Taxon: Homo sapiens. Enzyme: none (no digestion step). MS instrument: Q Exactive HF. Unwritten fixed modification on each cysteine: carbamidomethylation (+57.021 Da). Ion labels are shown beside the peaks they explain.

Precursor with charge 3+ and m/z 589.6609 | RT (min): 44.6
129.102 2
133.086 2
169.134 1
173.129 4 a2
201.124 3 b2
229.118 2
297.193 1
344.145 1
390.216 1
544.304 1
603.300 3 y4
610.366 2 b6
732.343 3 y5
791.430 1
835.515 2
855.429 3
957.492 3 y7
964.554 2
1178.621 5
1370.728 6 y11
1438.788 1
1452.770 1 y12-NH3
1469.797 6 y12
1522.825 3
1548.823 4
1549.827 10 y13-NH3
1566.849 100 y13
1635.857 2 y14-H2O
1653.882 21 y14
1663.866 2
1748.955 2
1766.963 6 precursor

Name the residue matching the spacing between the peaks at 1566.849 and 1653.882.
A difference of 87.033 is observed; it matches serine (S), residue mass 87.032.

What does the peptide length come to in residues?
Its length is 15 residues.

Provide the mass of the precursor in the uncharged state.
Take the m/z, subtract 1.00728, multiply what remains by 3, and you get 1765.961 Da.

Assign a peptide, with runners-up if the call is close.
LSPVGRVTPKEWRNQ (0.99)

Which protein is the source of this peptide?
Cytochrome c oxidase subunit 7B, mitochondrial (COX7B, P24311), residues 66 to 80.

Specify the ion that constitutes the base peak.
It is y13 at m/z 1566.849: the last 13 residues (PVGRVTPKEWRNQ), charge 1+.

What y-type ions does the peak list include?
y4, y5, y7, y11, y12, y13 and y14.